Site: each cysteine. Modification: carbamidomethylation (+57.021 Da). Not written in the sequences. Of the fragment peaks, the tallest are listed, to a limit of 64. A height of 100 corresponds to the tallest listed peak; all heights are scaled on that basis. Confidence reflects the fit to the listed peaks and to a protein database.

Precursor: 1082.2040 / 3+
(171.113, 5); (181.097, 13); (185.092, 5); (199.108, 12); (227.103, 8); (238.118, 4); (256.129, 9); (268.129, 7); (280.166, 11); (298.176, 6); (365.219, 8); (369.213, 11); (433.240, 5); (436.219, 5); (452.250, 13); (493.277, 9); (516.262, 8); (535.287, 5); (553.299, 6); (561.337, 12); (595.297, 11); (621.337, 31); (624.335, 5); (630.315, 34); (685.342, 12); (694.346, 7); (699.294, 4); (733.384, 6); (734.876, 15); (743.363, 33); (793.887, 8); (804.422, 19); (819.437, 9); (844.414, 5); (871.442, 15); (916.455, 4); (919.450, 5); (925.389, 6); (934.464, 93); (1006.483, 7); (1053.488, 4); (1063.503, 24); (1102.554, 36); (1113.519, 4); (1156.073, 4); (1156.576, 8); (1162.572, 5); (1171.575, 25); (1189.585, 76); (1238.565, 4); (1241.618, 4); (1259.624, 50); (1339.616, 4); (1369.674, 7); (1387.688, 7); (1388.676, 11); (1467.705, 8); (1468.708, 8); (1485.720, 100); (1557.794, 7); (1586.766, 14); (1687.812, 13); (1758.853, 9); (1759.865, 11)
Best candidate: PPAVQQPTDPASPTVATTPEPVGSDAGDKNATK
P(correct): 99%
Mods: none; Error: +0.2 ppm; Matched intensity: 86%; Bond coverage: 22 of 32; Taxon: Homo sapiens; Measured neutral mass: 3243.590 Da; Termini: one end was not made by the enzyme; Order not shown by the fragments: P1-V4, P7-T8, P10-A11, P13-T14, G27-D28, N30-K33
Matched peaks: 1485.72 = y15, 934.46 = b9, 1189.59 = b12, 1259.62 = y13, 1102.55 = b11, 630.32 = y13^2, 743.36 = y15^2, 621.34 = b6, 1171.58 = b12-H2O, 1063.50 = y11, 804.42 = y8, 1586.77 = y16, 1687.81 = y17, 181.10 = int. PT-H2O, 561.34 = y5, 199.11 = int. PT, 1388.68 = y14, 280.17 = int. PTV-H2O, 369.21 = int. PTVA, 1759.87 = y18 iso1, 819.44 = b8, 1758.85 = y18, 493.28 = b5, 256.13 = int. PAS, 1468.71 = y15-H2O iso1, 1467.71 = y15-H2O, 793.89 = y16^2, 227.10 = int. PE, 365.22 = b4, 1156.58 = y24^2 iso1, 1006.48 = y10, 1387.69 = b14, 1369.67 = b14-H2O, 1557.79 = b16, 733.38 = y7, 553.30 = int. PASPTV, 298.18 = int. PTV, 185.09 = int. SP, 919.45 = y9, 1162.57 = y12, 844.41 = y17^2, 433.24 = y4, 171.11 = int. AV, 1156.07 = y24^2, 916.46 = b9-H2O, 1241.62 = y13-H2O, 238.12 = int. PAS-H2O

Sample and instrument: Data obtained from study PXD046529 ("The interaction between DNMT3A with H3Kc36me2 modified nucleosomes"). Sample organism: Homo sapiens. Cross-linking mass spectrometry of recombinant DNMT3A1 (residues 1-427) bound to H3Kc36me2-modified nucleosomes, to map the interfaces between the methyltransferase and the nucleosome. All runs come from one cross-linked complex and are repeat injections or replicates, with no condition groups. Experimental condition: material: recombinant DNMT3A1 (1-427) in complex with H3Kc36me2 nucleosomes; treatment: EDC/sulfo-NHS cross-linking; extract: gel bands above DNMT3A1 1-427, tryptic digest. Peptides were generated by digestion with trypsin. MS instrument: Orbitrap Fusion Lumos.